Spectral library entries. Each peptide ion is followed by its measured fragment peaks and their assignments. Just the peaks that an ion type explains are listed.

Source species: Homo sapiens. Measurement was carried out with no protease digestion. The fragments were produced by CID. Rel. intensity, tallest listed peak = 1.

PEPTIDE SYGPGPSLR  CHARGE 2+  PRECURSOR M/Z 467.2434
136.075;0.016 "imm(Y)"
223.107;0.533 "a2+"
251.102;0.257 "b2+"
290.112;0.018 "b3-H2O+"
308.123;0.214 "b3+"
313.684;0.276 "y6++"
333.190;0.026 "y7-H2O++"
342.194;0.864 "y7++"
444.186;0.057 "b5-H2O+"
472.288;0.123 "y4+"
529.308;0.031 "y5+"
626.360;0.360 "y6+"
683.382;1.000 "y7+"
Confidence in the match: 99%

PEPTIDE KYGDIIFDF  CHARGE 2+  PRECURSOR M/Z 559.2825
166.086;0.106 "y1+"
263.102;0.282 "y2-H2O+"
281.112;0.429 "y2+"
428.180;0.540 "y3+"
476.742;0.082 "b8++"
477.244;0.089 "b8++ iso1"
541.265;0.255 "y4+"
577.299;0.270 "b5+"
690.380;0.959 "b6+"
837.446;1.000 "b7+"
952.473;0.891 "b8+"
Confidence in the match: 99%

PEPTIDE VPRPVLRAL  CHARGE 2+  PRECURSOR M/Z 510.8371
203.138;0.029 "y2+"
335.218;0.254 "b3-H2O+"
336.201;0.115 "b3-NH3+"
353.229;0.139 "b3+"
401.256;0.030 "b7-NH3++"
409.770;0.364 "b7++"
412.776;0.156 "y7++"
436.777;0.033 "b8-NH3++"
445.289;0.038 "b8++"
452.788;0.090 "y8-NH3++"
461.301;0.082 "y8++"
472.320;0.027 "y4+"
549.350;0.093 "b5+"
662.432;0.139 "b6+"
668.444;1.000 "y6+"
801.507;0.122 "b7-NH3+"
807.522;0.043 "y7-NH3+"
904.569;0.028 "y8-NH3+"
Confidence in the match: 99%

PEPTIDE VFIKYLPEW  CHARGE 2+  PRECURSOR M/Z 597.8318
205.096;0.065 "y1+"
219.149;0.054 "a2+"
227.102;0.051 "int. PE"
247.143;0.057 "b2+"
360.228;0.014 "b3+"
413.180;0.022 "y3-H2O+"
431.192;0.885 "y3+"
488.322;0.018 "b4+"
544.277;0.020 "y4+"
651.385;0.040 "b5+"
707.339;0.054 "y5+"
764.469;1.000 "b6+"
835.433;0.066 "y6+"
861.517;0.015 "b7+"
948.517;0.204 "y7+"
990.565;0.383 "b8+"
Confidence in the match: 99%

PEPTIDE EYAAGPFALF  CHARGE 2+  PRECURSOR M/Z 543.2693
166.086;0.236 "y1+"
279.169;0.059 "y2+"
364.149;0.052 "b3+"
417.177;0.088 "b4-H2O+"
435.187;0.064 "b4+"
651.350;0.218 "y6+"
736.329;0.067 "b7+"
807.367;0.254 "b8+"
902.440;0.061 "b9-H2O+"
920.448;1.000 "b9+"
Confidence in the match: 99%